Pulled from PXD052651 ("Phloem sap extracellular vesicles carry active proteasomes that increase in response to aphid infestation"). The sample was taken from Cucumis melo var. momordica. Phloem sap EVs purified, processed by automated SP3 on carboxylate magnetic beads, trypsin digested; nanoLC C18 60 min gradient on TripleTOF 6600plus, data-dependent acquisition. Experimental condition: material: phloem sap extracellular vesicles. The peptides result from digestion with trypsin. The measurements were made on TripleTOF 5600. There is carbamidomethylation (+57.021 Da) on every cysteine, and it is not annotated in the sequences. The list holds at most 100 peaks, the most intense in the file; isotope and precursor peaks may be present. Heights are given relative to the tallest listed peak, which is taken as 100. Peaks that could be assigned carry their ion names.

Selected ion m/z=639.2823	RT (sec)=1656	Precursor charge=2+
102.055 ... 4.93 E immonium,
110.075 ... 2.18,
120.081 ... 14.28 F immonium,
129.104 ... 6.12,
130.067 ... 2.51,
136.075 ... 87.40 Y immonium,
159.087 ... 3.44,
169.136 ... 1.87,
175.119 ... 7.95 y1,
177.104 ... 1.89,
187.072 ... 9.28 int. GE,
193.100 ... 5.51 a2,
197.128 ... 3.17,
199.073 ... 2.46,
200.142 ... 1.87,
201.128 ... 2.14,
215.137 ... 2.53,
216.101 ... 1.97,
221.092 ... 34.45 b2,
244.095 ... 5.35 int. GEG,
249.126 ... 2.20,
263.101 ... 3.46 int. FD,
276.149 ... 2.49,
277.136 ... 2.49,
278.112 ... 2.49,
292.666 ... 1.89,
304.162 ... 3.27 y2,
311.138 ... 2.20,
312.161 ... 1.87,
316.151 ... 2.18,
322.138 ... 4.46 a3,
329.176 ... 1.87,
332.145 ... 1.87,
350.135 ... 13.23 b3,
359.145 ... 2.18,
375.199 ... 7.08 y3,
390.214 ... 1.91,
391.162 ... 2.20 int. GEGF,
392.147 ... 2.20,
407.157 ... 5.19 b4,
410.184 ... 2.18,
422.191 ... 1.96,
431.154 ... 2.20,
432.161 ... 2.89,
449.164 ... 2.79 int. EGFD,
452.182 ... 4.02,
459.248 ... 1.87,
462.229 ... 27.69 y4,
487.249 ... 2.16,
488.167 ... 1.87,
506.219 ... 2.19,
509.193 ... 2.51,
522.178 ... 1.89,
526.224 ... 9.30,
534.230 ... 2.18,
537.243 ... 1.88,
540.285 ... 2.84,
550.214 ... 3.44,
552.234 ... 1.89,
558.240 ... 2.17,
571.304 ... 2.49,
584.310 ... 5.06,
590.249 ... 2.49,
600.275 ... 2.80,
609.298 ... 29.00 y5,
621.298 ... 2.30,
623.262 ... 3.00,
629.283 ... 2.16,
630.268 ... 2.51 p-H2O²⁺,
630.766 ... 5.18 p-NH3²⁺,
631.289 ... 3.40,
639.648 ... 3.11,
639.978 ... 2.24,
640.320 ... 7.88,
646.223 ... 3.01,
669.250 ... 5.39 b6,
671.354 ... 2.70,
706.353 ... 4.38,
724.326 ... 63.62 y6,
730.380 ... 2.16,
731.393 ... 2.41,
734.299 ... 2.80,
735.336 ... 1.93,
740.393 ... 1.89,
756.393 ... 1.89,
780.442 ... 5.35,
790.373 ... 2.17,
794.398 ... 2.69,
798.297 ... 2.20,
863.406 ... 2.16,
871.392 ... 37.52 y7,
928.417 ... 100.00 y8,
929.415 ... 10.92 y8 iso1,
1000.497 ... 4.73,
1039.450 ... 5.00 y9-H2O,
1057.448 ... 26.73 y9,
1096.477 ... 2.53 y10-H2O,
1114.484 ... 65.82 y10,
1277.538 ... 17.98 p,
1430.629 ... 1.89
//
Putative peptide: YGEGFDFSAER
Probability: 90%
PTMs: none
Molecular formula: C57H76N14O20
Theoretical neutral mass: 1276.5360 Da
Matched intensity: 76%
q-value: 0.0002